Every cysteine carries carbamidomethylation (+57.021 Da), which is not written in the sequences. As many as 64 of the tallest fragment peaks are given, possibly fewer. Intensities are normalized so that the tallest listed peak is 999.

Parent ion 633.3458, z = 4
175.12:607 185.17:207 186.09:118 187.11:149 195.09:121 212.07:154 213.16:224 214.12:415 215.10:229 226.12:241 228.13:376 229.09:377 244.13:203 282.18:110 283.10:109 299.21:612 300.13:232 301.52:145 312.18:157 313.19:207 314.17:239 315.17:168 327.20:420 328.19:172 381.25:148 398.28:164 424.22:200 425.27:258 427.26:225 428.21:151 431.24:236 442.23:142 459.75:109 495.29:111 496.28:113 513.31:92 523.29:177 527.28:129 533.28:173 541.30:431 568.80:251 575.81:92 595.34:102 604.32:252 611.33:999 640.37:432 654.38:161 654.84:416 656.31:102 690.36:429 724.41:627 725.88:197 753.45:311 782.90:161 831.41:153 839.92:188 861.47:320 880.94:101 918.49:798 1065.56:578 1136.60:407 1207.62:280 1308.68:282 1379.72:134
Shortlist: {"LGGVVDVLVNNAATAAFGHLGELHR": "99%"}
PTMs: none
Mass error: +3.5 ppm
Neutral mass: 2529.354 Da
Stretches of unproven order: L1-G3, V5-D6, G21-E22
Peak assignments: y1 175.12; internal-VL-CO 185.17; internal-NA 186.09; internal-VD-CO 187.11; internal-GH 195.09; internal-VL 213.16; internal-VN 214.12; internal-VD 215.10; internal-AAT-H2O 226.12; b3 228.13; internal-NN 229.09; internal-AAT 244.13; a4 299.21; internal-NNA 300.13; y2 312.18; internal-GGVV 313.19; internal-VVD 314.17; internal-AATA 315.17; b4 327.20; internal-DVL 328.19; y3 425.27; internal-VDVL 427.26; y7(2+) 431.24; y8(2+) 459.75; a6 513.31; b6-H2O 523.29; y9(2+) 533.28; b6 541.30; y10(2+) 568.80; y11(2+) 604.32; y5 611.33; b7 640.37; y12(2+) 654.84; y13(2+) 690.36; y6 724.41; y14(2+) 725.88; b8 753.45; y15(2+) 782.90; y16-NH3(2+) 831.41; y16(2+) 839.92; y7 861.47; y17-NH3(2+) 880.94; y8 918.49; y9 1065.56; y10 1136.60; y11 1207.62; y12 1308.68; y13 1379.72

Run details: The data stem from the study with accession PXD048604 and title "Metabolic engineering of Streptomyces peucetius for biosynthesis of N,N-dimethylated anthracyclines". The sample derives from Streptomyces peucetius subsp. caesius. The peptides come from proteins digested with trypsin. Fragmentation was carried out by HCD, with Q Exactive HF as the instrument.